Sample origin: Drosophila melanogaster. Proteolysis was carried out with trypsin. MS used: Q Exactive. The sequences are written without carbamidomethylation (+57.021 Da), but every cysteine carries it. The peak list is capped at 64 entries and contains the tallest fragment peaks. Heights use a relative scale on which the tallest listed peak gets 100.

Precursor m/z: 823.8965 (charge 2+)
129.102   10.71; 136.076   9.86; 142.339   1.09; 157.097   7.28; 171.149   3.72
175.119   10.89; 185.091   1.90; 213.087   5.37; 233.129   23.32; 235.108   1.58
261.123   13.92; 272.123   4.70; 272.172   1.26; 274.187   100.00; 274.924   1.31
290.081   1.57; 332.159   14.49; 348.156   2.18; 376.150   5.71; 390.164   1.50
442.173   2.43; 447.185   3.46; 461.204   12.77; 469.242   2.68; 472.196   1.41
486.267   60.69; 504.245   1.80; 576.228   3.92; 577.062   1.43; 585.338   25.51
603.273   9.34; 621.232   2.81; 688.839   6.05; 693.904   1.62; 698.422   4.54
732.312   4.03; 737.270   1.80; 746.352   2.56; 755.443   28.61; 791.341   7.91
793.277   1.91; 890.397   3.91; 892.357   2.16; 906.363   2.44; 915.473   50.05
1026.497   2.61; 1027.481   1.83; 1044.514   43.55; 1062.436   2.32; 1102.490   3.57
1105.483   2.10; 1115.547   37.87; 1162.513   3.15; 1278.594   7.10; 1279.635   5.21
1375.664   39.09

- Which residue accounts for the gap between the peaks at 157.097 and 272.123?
  The match is aspartate (D): gap 115.026, residue mass 115.027.

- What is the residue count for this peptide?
  The peptide is 15 residues long.

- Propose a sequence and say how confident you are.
  GVDPYAECGIVPDVR
Confidence: 99%

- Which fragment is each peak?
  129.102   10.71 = a(2); 136.076   9.86 = immonium Y; 142.339   1.09 = ?; 157.097   7.28 = b(2); 171.149   3.72 = ?
175.119   10.89 = y(1); 185.091   1.90 = internal-DP-CO; 213.087   5.37 = internal-DP; 233.129   23.32 = internal-PY-CO; 235.108   1.58 = internal-YA
261.123   13.92 = internal-PY; 272.123   4.70 = b(3); 272.172   1.26 = ?; 274.187   100.00 = y(2); 274.924   1.31 = ?
290.081   1.57 = internal-EC; 332.159   14.49 = internal-PYA; 348.156   2.18 = ?; 376.150   5.71 = internal-DPY; 390.164   1.50 = ?
442.173   2.43 = ?; 447.185   3.46 = internal-DPYA; 461.204   12.77 = internal-PYAE; 469.242   2.68 = y(4)-NH3; 472.196   1.41 = ?
486.267   60.69 = y(4); 504.245   1.80 = ?; 576.228   3.92 = ?; 577.062   1.43 = ?; 585.338   25.51 = y(5)
603.273   9.34 = b(6); 621.232   2.81 = internal-PYAEC; 688.839   6.05 = ?; 693.904   1.62 = ?; 698.422   4.54 = y(6)
732.312   4.03 = b(7); 737.270   1.80 = ?; 746.352   2.56 = ?; 755.443   28.61 = y(7); 791.341   7.91 = ?
793.277   1.91 = ?; 890.397   3.91 = ?; 892.357   2.16 = b(8); 906.363   2.44 = ?; 915.473   50.05 = y(8)
1026.497   2.61 = y(9)-H2O; 1027.481   1.83 = y(9)-NH3; 1044.514   43.55 = y(9); 1062.436   2.32 = b(10); 1102.490   3.57 = ?
1105.483   2.10 = ?; 1115.547   37.87 = y(10); 1162.513   3.15 = ?; 1278.594   7.10 = y(11); 1279.635   5.21 = ?
1375.664   39.09 = y(12)

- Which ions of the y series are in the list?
  y1, y2, y4, y5, y6, y7, y8, y9, y10, y11 and y12.

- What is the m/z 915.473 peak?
  Peak m/z 915.473 -> y(8): the last 8 residues (CGIVPDVR), charge 1+.